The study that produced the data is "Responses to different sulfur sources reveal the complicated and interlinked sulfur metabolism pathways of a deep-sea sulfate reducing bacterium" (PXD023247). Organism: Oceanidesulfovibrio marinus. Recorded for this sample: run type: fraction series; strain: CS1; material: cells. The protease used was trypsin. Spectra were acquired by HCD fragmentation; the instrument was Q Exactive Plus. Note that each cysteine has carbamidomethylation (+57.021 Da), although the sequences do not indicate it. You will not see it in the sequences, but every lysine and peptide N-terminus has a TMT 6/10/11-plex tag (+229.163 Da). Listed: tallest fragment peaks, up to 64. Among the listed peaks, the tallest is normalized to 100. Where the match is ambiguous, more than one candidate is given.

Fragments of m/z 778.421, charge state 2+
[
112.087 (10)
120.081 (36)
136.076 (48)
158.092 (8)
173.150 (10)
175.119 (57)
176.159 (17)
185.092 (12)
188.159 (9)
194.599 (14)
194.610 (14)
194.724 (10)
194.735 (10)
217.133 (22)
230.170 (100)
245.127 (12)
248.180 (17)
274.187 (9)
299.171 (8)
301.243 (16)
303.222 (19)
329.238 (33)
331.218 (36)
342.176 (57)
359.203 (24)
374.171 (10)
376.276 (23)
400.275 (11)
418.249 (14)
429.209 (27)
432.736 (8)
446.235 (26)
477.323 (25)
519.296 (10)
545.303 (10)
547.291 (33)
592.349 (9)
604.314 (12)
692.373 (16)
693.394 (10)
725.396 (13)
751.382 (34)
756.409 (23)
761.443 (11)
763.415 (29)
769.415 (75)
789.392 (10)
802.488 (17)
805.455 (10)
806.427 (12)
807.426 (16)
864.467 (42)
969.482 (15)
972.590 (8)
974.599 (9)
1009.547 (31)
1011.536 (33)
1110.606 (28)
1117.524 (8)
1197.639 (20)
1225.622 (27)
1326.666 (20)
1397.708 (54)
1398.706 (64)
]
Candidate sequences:
  TSEGFIFVSPSR (99%)
Elemental formula: C68[13C]4H111N16[15N]O21 | Intensity explained: 56% | Bonds covered: 10 of 11 | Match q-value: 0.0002 | Protein match: Bacterial Pleckstrin homology domain-containing protein (DQK91_21245, A0A6P1Z9W7) | Protein positions: 155-166 | Precursor neutral mass: 1554.827 Da
Explained peaks: immonium R-NH3 at 112.087 | immonium F at 120.081 | y1-NH3 at 158.092 | y1 at 175.119 | int(SP) at 185.092 | tag ion at 230.170 | y2-NH3 at 245.127 | a1 at 303.222 | b1 at 331.218 | y3-NH3 at 342.176 | y3 at 359.203 | b2 at 418.249 | y4-NH3 at 429.209 | y4 at 446.235 | a3 at 519.296 | y5 at 545.303 | b3 at 547.291 | b4 at 604.314 | y6 at 692.373 | b5 at 751.382 | precursor-H2O²⁺ at 769.415 | y7 at 805.455 | b6 at 864.467 | y9 at 1009.547 | b7 at 1011.536 | b8 at 1110.606 | b9 at 1197.639 | y11 at 1225.622
Further peaks fit a co-eluting peptide: VGFESGYM[Oxidation]PFEM[Oxidation]TDTK, 3+, precursor 777.04. Ions: y1 at 376.276 | y2 at 477.323 | y3 at 592.349 | y4 at 693.394 | b6 at 806.427 | b7 at 969.482